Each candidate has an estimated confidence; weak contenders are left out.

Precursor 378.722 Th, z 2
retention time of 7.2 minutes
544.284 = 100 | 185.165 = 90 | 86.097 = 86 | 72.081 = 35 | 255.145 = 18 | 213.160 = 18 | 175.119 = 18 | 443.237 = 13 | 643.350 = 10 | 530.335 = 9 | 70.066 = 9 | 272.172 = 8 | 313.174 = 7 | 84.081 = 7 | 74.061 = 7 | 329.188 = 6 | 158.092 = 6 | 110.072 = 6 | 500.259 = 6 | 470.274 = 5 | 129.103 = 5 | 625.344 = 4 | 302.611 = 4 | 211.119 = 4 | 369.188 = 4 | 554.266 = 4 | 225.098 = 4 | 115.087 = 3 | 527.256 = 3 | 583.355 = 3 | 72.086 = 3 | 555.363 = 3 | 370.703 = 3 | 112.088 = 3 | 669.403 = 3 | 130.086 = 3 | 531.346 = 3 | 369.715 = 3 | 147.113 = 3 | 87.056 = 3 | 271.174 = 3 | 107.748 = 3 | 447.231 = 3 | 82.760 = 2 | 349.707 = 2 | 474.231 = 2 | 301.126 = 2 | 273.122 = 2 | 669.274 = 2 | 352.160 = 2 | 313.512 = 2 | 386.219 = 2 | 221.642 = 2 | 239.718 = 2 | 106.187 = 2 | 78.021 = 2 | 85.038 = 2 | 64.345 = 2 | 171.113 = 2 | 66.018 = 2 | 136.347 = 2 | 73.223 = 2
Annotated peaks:
y_1 +R	175.119
y_2 +P	272.172
y_4 +GN	443.237
y_5 +T	544.284
y_6 +V	643.350
b_2 +LV	213.160
y_1-NH3	158.092
y_2-NH3	255.145
y_3-NH3	369.188
y_5-NH3	527.256
y_6-H2O	625.344
y_6-H2O^2	313.174
a_2	185.165
parent-H2O^2	369.715
internal TGN	273.122
immonium P	70.066
immonium V	72.081
immonium T	74.061
immonium L/I	86.097
immonium N	87.056
immonium R-NH3	112.088
First choice: LVTGNPR
Probability correct: 0.99
Chemical formula: C32H57N11O10
Theoretical neutral mass: 755.4290 Da
Share of listed intensity explained: 77%
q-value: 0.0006
Neutral mass: 755.429 Da

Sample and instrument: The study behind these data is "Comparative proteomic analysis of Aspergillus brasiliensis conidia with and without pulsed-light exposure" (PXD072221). The sample derives from Aspergillus brasiliensis CBS 101740. Proteins briefly migrated in SDS-PAGE, excised as a single band, cysteines alkylated, trypsin digested; label-free LC-MS/MS on a Q Exactive HF. Recorded for this sample: strain: CBS 101740; material: conidia; treatment: untreated control; dose: 0 J/cm2. Enzyme: trypsin. Analysis was carried out on Q Exactive HF.